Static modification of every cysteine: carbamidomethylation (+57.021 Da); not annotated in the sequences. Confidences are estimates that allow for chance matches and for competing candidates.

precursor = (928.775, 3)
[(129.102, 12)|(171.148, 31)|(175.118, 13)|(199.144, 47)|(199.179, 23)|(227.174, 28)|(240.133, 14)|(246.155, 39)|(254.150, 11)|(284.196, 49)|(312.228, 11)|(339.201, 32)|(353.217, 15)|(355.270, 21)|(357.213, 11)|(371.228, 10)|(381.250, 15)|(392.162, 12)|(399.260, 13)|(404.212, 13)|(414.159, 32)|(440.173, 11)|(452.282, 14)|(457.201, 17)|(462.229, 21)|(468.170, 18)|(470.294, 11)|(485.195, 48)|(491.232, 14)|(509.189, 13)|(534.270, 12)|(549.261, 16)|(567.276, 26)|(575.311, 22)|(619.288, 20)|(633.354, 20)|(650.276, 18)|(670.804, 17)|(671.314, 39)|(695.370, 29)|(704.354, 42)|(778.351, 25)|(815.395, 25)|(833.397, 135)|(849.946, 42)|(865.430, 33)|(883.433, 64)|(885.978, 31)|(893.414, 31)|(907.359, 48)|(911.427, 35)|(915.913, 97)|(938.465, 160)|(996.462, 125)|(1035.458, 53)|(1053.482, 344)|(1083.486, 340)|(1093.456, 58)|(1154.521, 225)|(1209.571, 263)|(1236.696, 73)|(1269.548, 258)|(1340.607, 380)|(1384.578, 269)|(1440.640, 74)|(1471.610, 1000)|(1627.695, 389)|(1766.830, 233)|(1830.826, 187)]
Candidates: {"VVISAPSNDAPM[Oxidation]FVMGVN[Deamidated]NEKYDAAK": "80%", "VVISAPSNDAPM[Oxidation]FVMGVNN[Deamidated]EKYDAAK": "5%"}
These differ only in where the modification sits.
Labelled peaks for the first candidate: y1-18 129.102 | a2 171.148 | b2 199.144 | b3 312.228 | int(VISA) 371.228 | b4-18 381.250 | int(PM[Oxidation]F) 392.162 | b4 399.260 | y4 404.212 | int(PSND) 414.159 | b5-18 452.282 | b5 470.294 | int(PSNDA) 485.195 | int(PM[Oxidation]FV) 491.232 | y5-18 549.261 | y5 567.276 | y12^2 670.804 | y6 695.370 | b9-18 865.430 | y16^2 915.913 | y8 938.465 | y9-18 1035.458 | y9 1053.482 | y11 1209.571 | y12 1340.607 | y16-64 1766.830 | y16 1830.826

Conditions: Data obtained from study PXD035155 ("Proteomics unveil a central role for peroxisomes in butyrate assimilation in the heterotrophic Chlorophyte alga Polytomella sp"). Sample species: Polytomella sp. SAG 198.80. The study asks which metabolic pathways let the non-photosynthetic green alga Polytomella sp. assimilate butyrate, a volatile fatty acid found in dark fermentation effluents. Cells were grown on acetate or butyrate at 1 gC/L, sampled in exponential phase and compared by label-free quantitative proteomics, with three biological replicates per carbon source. The sample: strain: SAG 198.80; material: cells; medium: HBP medium with butyrate (1 gC/L); time: exponential growth phase. The proteins were cleaved with trypsin. Run on Q Exactive HF.